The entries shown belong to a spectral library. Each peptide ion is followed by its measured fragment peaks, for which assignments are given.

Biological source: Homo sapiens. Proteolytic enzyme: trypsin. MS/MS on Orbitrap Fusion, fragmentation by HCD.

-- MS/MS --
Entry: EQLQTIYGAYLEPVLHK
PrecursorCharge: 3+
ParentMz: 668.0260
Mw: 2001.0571
 ProductMz     I(rel) annotation
================================
   120.081         18
   129.066          8
   129.102          8    y1-H2O+
   136.076         42 immonium Y
   147.112          9        y1+
   157.134         15
   175.119         14
   185.128         36
   187.144         11
   199.180          7
   212.103         14
   215.139         19
   233.165          8
   240.098         10    b2-H2O+
   242.150         20
   243.133         15
   244.092         14
   246.155         11
   258.109          8        b2+
   261.159          7
   284.169         10        y2+
   284.197         14
   292.128          9 internal YGA
   314.172          9
   325.186         13
   353.181          9    b3-H2O+
   355.234          8
   357.177         10
   357.250         15
   469.248         29
   525.791         16
   548.291          7
   564.274          7
   593.378         39        y5+
   604.258         13
   639.345          9
   647.332         16
   671.372         11
   703.874         11
   704.406         13    y6-H2O+
   716.345          9
   722.426         10        y6+
   733.432          7
   780.383         13
   800.414          9
   835.516         17        y7+
   840.433         13
   877.418          9
   880.378         12
   894.420         26
   901.466         32
   920.462          9
   937.488        100
   990.485          7
   998.563         17        y8+
  1004.501          8        b9+
  1007.507         11
  1050.572         23
  1071.571          8
  1126.622         12       y10+
  1165.587         14
  1236.629         11
  1289.701         12       y11+
  1293.655         28
Estimated confidence: very strong